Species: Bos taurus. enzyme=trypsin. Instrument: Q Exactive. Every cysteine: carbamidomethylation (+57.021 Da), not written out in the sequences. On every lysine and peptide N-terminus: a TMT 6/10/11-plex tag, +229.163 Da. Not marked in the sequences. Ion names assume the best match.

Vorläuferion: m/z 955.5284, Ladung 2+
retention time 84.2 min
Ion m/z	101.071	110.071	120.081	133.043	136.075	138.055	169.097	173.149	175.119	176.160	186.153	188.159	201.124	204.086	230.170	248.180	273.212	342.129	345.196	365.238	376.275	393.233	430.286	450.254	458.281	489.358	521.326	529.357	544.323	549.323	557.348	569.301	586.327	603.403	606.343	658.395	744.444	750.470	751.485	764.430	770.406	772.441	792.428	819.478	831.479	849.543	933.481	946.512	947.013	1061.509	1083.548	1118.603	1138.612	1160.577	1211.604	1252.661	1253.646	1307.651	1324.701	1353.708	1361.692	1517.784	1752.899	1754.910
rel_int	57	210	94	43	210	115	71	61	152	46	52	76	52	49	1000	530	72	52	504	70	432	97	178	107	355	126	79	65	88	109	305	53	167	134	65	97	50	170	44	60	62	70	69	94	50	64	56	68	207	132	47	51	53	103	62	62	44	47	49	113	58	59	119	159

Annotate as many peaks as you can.
mz,ion
120.081,imm(F)
133.043,imm(C(cam))
201.124,int. VT
230.170,intact tag
345.196,b1
376.275,y1
430.286,a2
458.281,b2
489.358,y2
529.357,a3
557.348,b3
603.403,y3
658.395,b4
744.444,a5
750.470,y4
772.441,b5
849.543,y5
946.512,precursor-H2O++
947.013,precursor-NH3++
1061.509,b7
1138.612,y7
1160.577,b8
1252.661,y8
1307.651,b9
1353.708,y9

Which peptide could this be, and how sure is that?
1) DIVTNCEVFNLK [0.99]

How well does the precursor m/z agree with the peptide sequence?
The calculated m/z equals 955.5265; accordingly, the error equals +2.0 ppm.

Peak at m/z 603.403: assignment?
The ion at m/z 603.403 is y3, corresponding to the last 3 residues (NLK), charge 1+.

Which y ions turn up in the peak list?
y1, y2, y3, y4, y5, y7, y8 and y9.